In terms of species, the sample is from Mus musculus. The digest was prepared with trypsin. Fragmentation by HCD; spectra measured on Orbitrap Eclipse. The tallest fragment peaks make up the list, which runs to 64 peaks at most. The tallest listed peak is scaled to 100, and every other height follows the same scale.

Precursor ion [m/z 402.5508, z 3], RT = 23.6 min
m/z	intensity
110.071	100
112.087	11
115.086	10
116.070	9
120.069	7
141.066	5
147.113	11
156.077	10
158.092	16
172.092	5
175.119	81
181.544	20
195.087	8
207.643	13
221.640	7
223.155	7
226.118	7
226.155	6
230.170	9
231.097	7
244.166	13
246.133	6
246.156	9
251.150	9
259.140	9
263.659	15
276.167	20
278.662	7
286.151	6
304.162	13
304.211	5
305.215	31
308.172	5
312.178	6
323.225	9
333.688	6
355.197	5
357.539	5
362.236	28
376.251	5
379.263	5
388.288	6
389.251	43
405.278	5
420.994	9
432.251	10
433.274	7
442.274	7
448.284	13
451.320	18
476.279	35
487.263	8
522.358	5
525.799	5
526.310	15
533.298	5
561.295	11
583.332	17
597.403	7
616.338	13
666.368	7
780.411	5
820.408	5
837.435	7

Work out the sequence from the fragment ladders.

In neutral form, the 3+ precursor at m/z 402.5508 has a mass of 1204.631 Da.

y ions, from the C-terminus, starting at water plus a proton (19.018):
y1 175.119: +156.101 = R
y2 276.167: +101.048 = T
y3 389.251: +113.084 = L/I
y4 526.310: +137.059 = H
y5 583.332: +57.022 = G
Step from the final y ion to the whole peptide (MH+): 622.31 = residues not identified by this step

Series: b; read from: N-terminus; start: a proton (1.007):
b1 362.236: +361.229 = G with the terminal +304.21
b2 476.279: +114.043 = N

Given the precursor mass, the b ion at 476.279 and the y ion at 583.332 break bonds that are 147.03 apart: M(+15.99)

With a calculated mass of 1204.631 Da, [+304.2071]-GNM[+15.9949]GHLTR is the matched peptide. The masses do not tell L from I, so that choice is not read from the ladders.

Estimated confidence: 0.99
Marked peaks: 110.071 -> imm(H); 175.119 -> y1; 389.251 -> y3; 476.279 -> b2; 305.215 -> whole tag; 362.236 -> b1; 276.167 -> y2; 583.332 -> y5; 158.092 -> y1-NH3; 526.310 -> y4; 263.659 -> y4++; 448.284 -> a2; 616.338 -> b4-CH4SO; 112.087 -> imm(R-NH3); 251.150 -> HL internal; 259.140 -> y2-NH3; 195.087 -> GH internal; 666.368 -> y6-CH4SO; 223.155 -> HL-CO internal; 780.411 -> y7-CH4SO; 308.172 -> GHL internal